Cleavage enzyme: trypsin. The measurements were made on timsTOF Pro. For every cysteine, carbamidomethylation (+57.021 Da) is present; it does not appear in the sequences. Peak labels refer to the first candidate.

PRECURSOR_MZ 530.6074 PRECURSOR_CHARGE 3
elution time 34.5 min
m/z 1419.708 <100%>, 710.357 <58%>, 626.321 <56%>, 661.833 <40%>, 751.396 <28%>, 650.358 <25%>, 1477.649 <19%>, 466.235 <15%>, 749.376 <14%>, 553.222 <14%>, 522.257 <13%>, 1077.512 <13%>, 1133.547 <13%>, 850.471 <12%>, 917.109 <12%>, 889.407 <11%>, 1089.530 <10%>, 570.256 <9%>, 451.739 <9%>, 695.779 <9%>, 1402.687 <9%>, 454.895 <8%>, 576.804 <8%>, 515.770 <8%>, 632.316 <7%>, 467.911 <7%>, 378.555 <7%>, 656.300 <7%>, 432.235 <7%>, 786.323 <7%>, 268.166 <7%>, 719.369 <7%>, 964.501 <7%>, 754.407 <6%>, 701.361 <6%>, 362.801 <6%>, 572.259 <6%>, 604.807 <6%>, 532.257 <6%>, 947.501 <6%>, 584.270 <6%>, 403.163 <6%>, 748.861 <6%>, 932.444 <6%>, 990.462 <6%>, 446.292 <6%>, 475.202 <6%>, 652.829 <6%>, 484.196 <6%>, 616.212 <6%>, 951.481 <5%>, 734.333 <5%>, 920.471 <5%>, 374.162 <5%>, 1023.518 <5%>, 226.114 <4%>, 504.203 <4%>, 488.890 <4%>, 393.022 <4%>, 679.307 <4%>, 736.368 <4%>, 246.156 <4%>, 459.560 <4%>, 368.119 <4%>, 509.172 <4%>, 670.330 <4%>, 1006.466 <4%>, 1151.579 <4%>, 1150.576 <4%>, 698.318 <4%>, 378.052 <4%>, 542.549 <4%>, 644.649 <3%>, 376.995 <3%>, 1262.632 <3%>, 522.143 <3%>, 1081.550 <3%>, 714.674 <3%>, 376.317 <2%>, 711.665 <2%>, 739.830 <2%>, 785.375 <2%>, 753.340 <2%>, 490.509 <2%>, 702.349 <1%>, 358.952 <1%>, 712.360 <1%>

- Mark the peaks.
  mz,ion
246.156,y2
522.257,y4
650.358,y5
751.396,y6
850.471,y7
964.501,y8
1150.576,y10
661.833,y12 2+
1419.708,y13
710.357,y13 2+
268.166,b3
626.321,b7
947.501,y8-NH3
1133.547,y10-NH3
652.829,y12-H2O 2+
1402.687,y13-NH3
701.361,y13-H2O 2+
1151.579,y10 13C

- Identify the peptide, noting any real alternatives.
  AVPATADNVTKFEAR (prob. 0.99)

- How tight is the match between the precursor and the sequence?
  Compared with the calculated m/z (530.6142), the error amounts to -12.9 ppm.

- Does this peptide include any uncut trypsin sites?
  1; cleavage was missed after K11.